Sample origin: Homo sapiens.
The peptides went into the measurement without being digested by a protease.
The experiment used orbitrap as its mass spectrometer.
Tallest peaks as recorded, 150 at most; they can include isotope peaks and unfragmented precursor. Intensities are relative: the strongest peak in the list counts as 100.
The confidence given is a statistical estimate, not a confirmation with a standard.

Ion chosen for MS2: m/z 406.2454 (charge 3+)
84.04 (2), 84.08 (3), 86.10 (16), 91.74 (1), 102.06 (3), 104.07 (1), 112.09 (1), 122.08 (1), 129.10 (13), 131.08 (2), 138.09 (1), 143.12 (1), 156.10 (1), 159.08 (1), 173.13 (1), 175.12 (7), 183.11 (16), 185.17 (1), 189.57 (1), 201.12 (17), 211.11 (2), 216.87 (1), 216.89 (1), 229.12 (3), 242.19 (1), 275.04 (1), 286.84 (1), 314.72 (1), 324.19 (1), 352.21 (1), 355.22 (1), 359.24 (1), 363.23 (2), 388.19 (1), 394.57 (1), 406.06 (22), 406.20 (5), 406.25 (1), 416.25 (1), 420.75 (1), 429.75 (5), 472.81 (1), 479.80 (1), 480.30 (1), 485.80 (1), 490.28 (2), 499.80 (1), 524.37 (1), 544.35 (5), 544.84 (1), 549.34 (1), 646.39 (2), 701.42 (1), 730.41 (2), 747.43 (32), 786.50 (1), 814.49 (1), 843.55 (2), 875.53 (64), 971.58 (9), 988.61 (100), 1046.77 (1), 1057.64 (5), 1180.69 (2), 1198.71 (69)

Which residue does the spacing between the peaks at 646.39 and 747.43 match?
Measured gap 101.04 versus residue mass 101.05: a match to threonine (T).

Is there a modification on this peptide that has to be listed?
No, nothing to report.

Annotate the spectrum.
imm(E-H2O) 84.04
imm(K-NH3) 84.08
imm(L/I) 86.10
a1 102.06
imm(R-NH3) 112.09
y1 175.12
a2 201.12
b2-H2O 211.11
b2 229.12
int. LK 242.19
b3-H2O 324.19
b6-H2O++ 355.22
y3 359.24
y9+++ 363.23
b7-H2O++ 420.75
y8-H2O++ 485.80
y4 490.28
y9++ 544.35
y5 646.39
y6-NH3 730.41
y6 747.43
y7 875.53
y8-NH3 971.58
y8 988.61

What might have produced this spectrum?
EVLKTRMALR
Chance of being right: 99%